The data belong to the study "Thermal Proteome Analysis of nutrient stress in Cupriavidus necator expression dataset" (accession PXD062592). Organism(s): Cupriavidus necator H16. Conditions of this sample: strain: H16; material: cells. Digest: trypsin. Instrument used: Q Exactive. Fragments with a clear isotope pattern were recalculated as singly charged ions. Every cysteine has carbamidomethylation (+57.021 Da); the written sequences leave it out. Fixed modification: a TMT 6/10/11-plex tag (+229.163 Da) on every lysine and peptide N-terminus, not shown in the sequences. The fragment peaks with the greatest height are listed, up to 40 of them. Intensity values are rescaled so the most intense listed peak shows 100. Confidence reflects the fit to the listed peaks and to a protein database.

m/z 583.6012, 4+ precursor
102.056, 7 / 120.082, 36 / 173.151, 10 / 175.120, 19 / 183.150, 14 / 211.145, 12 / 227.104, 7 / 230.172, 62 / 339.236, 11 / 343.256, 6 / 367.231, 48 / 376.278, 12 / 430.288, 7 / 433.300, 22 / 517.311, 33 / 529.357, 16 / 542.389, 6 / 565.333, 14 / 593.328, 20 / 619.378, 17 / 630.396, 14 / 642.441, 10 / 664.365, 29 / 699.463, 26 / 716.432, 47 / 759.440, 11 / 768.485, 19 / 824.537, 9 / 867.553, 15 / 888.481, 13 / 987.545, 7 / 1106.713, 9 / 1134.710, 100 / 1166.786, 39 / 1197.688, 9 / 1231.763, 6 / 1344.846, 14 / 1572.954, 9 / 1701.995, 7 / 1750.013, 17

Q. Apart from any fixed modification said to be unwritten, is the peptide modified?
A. No modification to report.

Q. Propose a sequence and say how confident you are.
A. HPEALKPLVEELGTLAR
Confidence: 99%
Alternatives: none in contention

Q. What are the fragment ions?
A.
1134.710,b_6
230.172,intact tag
367.231,b_1
517.311,y_5
664.365,b_4
593.328,b_3
768.485,internal PEALK
175.120,y_1
565.333,a_3
630.396,y_6
1344.846,b_8
183.150,internal PL-CO
888.481,y_8
211.145,internal PL
759.440,y_7
339.236,a_1
1572.954,b_10
1106.713,a_6
1197.688,y_11
227.104,internal PE
987.545,y_9
102.056,imm E
1701.995,b_11
1231.763,b_7
542.389,internal ALK

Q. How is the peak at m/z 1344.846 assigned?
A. You are looking at b_8 at m/z 1344.846, which corresponds to the first 8 residues (HPEALKPL), charge 1+.

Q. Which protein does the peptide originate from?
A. NADP oxidoreductase (H16_B0068, Q0K550), residues 79 to 95.

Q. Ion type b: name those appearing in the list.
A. b1, b3, b4, b6, b7, b8, b10 and b11.

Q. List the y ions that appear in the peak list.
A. y1, y5, y6, y7, y8, y9 and y11.